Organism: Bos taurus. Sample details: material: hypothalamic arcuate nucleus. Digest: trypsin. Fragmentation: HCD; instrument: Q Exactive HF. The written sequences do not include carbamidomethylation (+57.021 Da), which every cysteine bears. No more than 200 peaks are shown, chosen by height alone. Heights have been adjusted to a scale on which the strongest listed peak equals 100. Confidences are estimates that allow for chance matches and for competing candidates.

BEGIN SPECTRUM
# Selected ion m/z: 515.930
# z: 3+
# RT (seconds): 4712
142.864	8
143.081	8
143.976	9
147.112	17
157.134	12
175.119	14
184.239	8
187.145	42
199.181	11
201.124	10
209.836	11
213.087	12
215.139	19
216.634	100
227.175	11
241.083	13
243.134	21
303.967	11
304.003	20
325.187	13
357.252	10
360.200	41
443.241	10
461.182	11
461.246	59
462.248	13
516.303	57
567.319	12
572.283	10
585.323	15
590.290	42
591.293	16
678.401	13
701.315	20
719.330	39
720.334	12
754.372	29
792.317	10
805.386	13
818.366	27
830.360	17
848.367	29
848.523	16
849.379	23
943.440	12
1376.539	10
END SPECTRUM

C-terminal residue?
Residue: arginine (R).

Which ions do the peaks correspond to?
y1 +R = 175.119, y3 +GQ = 360.200, y4 +T = 461.246, y5 +E = 590.290, y6 +E = 719.330, y7 +E = 848.367, b2 +AA = 143.081, b6 = 585.323, y4-H2O = 443.241, y5-H2O = 572.283, y6-H2O = 701.315, y7-H2O = 830.360, y8-H2O = 943.440, b6-H2O = 567.319, int LI-CO = 199.181, int SL = 201.124, int LE-CO = 215.139, int LI = 227.175, int LE = 243.134, y4 13C = 462.248, y5 13C = 591.293, y6 13C = 720.334

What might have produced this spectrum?
AALESLIEEETGQR (prob. 0.99)

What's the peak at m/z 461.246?
m/z 461.246 is assigned as y4, that is, the last 4 residues (TGQR), charge 1+.

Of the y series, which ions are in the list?
y1, y3, y4, y5, y6 and y7.

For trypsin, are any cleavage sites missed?
No missed sites.

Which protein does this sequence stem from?
Progonadoliberin (GNRH1, Q0VBW7), residues 77 to 90.